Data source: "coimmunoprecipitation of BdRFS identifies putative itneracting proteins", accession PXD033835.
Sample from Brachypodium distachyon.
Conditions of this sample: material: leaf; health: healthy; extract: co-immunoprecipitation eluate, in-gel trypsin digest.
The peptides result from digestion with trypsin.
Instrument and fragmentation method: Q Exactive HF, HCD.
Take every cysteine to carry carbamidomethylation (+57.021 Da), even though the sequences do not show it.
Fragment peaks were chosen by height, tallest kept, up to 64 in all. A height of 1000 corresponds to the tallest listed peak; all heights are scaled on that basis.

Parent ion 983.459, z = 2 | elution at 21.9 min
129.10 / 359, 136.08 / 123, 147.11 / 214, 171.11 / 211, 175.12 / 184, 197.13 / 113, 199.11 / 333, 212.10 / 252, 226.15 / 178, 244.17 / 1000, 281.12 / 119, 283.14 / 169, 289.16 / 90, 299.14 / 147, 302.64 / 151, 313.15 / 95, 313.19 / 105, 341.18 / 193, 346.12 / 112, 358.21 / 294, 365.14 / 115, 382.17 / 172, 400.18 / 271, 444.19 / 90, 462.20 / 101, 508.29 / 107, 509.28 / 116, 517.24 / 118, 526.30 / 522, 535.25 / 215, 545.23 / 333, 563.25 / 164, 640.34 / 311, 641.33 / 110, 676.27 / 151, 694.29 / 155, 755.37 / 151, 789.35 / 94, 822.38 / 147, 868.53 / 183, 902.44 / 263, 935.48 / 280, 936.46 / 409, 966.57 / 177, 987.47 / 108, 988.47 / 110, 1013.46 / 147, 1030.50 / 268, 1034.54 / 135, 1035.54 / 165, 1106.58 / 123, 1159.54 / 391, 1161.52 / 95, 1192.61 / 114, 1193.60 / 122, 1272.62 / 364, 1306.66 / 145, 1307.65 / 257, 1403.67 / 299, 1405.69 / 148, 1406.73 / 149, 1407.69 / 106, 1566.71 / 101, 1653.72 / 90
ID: TPNSYMLEQFDNPANPK, 99%
Mods: none; Backbone bonds with an ion: 14 of 16; Taxon: Brachypodium distachyon; Observed mass: 1964.903 Da; Residues the ladder does not order: T1-P2, P13-A14
Peak labels:
ion	m/z
y1-H2O	129.10
imm Y	136.08
y1	147.11
a2	171.11
b2	199.11
internal PN	212.10
y2-H2O	226.15
y2	244.17
internal PNS-H2O	281.12
internal NPA	283.14
internal PNS	299.14
b3	313.15
y3-NH3	341.18
y3	358.21
internal NSY	365.14
b4-H2O	382.17
b4	400.18
internal PNSY	462.20
y5	526.30
a5	535.25
b5-H2O	545.23
b5	563.25
y6	640.34
b6-H2O	676.27
b6	694.29
y7	755.37
b7-H2O	789.35
y8	902.44
y9-NH3	1013.46
y9	1030.50
y10	1159.54
y11	1272.62
y12	1403.67